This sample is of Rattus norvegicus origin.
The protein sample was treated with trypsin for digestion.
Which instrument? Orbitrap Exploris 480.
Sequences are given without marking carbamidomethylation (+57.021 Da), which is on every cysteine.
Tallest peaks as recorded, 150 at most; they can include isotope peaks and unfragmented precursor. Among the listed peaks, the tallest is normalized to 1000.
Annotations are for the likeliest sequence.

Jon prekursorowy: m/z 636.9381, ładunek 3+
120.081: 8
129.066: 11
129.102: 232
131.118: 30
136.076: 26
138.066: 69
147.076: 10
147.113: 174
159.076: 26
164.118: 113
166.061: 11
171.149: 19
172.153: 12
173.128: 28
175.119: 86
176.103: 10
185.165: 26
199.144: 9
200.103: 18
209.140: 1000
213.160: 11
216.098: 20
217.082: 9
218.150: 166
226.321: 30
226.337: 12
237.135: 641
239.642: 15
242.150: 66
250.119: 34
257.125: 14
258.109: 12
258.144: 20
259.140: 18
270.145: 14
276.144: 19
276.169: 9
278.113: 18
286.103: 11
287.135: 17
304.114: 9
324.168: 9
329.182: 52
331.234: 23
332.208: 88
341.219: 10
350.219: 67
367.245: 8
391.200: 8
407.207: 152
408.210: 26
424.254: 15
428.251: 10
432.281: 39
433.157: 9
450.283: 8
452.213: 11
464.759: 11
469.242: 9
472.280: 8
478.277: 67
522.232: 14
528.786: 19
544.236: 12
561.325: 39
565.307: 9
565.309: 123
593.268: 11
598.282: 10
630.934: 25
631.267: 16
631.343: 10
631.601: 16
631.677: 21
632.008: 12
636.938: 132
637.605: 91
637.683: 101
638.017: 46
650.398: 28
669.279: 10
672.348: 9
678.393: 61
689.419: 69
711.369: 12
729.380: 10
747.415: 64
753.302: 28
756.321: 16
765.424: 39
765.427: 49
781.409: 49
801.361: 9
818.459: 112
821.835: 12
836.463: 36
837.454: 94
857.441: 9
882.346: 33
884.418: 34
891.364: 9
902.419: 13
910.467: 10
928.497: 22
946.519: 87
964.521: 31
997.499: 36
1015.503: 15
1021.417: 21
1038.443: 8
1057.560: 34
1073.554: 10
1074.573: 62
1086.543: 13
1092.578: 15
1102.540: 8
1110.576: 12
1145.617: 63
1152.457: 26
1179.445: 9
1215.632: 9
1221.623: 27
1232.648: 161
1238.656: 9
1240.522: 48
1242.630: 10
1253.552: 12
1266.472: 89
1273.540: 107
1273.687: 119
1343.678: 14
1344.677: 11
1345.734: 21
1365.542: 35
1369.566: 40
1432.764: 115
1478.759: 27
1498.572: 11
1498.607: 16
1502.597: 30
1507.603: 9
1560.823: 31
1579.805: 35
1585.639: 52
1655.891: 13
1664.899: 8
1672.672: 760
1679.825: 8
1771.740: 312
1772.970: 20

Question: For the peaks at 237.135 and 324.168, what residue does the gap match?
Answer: Measured gap 87.033 versus residue mass 87.032: a match to serine (S).

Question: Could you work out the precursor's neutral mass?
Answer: The value is 1907.792 Da, the product of (m/z − 1.00728) and 3.

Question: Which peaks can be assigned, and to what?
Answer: y1 = 175.119 | a2 = 209.140 | int. SE = 217.082 | b2 = 237.135 | y2-NH3 = 259.140 | y2 = 276.169 | int. SSE-H2O = 286.103 | int. SSE = 304.114 | b3 = 324.168 | y3 = 407.207 | y3 iso1 = 408.210 | int. SSEE = 433.157 | y4 = 522.232 | y5 = 593.268 | p-H2O^3 = 630.934 | p-H2O^3 iso1 = 631.267 | p-H2O^3 iso2 = 631.601 | p^3 = 636.938 | b6 = 669.279 | y6 = 753.302 | y7 = 882.346 | y8-NH3 = 1021.417 | y8 = 1038.443 | y9-NH3 = 1152.457 | y10 = 1240.522 | y11 = 1369.566 | y12 = 1498.607 | b13 = 1502.597 | y13 = 1585.639 | y14 = 1672.672 | y15 = 1771.740

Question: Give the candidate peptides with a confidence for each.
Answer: {"HVSSEEAMRECADMTR": "99%"}
Likely also present: HVIQSISAQQEKETIAK, charge 3, m/z 637.35; its peaks: y1 = 147.113 | y2 = 218.150 | y3 = 331.234 | b3 = 350.219 | y4 = 432.281 | b4 = 478.277 | y5 = 561.325 | b5 = 565.309 | b6 = 678.393 | y6 = 689.419 | b7 = 765.424 | y7 = 818.459 | b8 = 836.463 | y8 = 946.519 | b9 = 964.521 | y9 = 1074.573 | b10 = 1092.578 | y10 = 1145.617 | b11 = 1221.623 | y11 = 1232.648 | y12 = 1345.734 | y13 = 1432.764 | b13 = 1478.759 | y14 = 1560.823 | b14 = 1579.805 | y16 = 1772.970